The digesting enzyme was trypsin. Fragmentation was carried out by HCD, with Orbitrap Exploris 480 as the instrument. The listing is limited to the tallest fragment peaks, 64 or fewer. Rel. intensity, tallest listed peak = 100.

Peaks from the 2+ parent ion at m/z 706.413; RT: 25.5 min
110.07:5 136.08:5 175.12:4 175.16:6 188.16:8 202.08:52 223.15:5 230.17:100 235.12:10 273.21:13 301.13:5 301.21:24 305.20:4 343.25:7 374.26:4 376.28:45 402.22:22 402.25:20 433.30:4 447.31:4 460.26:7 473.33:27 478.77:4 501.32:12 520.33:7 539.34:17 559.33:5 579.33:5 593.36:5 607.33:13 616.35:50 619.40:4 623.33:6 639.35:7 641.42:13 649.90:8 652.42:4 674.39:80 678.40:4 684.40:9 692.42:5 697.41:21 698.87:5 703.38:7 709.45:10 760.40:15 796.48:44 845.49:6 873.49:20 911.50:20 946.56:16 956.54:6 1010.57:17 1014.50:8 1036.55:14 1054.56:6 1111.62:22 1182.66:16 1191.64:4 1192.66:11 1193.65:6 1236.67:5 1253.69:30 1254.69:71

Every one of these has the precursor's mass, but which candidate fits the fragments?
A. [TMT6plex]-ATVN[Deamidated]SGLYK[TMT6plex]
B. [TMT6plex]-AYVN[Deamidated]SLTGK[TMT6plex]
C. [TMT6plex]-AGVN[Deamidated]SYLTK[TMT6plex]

A, that is, [TMT6plex]-ATVN[Deamidated]SGLYK[TMT6plex]. Number of matched b and y ions: 16 for A, 5 for B and 4 for C.

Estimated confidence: confident, 99%
Fragment annotation: 136.08: Y immonium, 230.17: intact tag, 273.21: a1, 301.21: b1, 374.26: a2, 376.28: y1, 402.25: b2, 473.33: a3, 501.32: b3, 539.34: y2, 616.35: b4, 652.42: y3, 692.42: y4-NH3, 697.41: parent-H2O++, 703.38: b5, 709.45: y4, 760.40: b6, 796.48: y5, 845.49: a7, 873.49: b7, 911.50: y6, 1010.57: y7, 1036.55: b8, 1111.62: y8